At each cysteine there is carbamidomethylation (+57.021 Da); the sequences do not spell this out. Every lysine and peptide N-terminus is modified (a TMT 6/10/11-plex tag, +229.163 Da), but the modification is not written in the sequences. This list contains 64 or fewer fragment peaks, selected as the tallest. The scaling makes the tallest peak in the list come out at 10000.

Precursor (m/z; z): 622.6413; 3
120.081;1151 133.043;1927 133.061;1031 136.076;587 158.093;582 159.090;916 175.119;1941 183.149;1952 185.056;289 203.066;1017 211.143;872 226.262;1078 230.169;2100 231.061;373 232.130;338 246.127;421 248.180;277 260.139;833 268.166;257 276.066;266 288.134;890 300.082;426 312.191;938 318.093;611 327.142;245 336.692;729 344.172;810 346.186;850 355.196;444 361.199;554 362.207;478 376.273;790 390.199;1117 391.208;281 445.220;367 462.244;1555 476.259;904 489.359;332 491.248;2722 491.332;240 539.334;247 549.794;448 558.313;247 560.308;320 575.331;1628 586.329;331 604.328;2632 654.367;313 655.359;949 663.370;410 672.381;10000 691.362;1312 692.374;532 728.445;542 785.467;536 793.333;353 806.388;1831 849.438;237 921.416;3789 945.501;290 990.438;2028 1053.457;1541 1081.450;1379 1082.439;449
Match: CTLSDDCIPLTWR
P(correct): 99%
Not ruled out: -
Mods: only the fixed ones | Formula: C77[13C]4H129N20[15N]O25S2 | Theoretical neutral mass: 1864.9014 Da | Mass error: +0.3 ppm | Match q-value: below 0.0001 | Observed mass: 1864.902 Da | Residues whose order the peaks leave open: none
Marked peaks: 175.119: y1, 361.199: y2, 462.244: y3, 575.331: y4, 672.381: y5, 336.692: y5++, 785.467: y6, 945.501: y7, 390.199: b1, 491.248: b2, 604.328: b3, 691.362: b4, 806.388: b5, 921.416: b6, 1081.450: b7, 158.093: y1-NH3, 344.172: y2-NH3, 445.220: y3-NH3, 654.367: y5-H2O, 655.359: y5-NH3, 586.329: b3-H2O, 362.207: a1, 663.370: a4, 1053.457: a7, 183.149: int IP-CO, 185.056: int SD-H2O, 203.066: int SD, 211.143: int IP, 231.061: int DD, 260.139: int TW-CO, 276.066: int DC, 288.134: int TW, 300.082: int SDD-H2O, 312.191: int PLT, 318.093: int SDD, 133.043: imm C(cam), 159.090: imm W, 230.169: cleaved tag

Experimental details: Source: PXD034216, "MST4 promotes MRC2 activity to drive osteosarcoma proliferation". Organism of origin: Homo sapiens. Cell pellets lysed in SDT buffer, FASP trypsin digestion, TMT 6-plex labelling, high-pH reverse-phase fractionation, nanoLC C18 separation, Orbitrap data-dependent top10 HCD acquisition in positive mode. Sample conditions: strain: SaOS-2; material: osteosarcoma cells; tmt mix: MST4 overexpression and empty vector control, three replicates each. Proteins were digested with trypsin. Acquisition details: instrument Orbitrap Fusion, fragmentation HCD.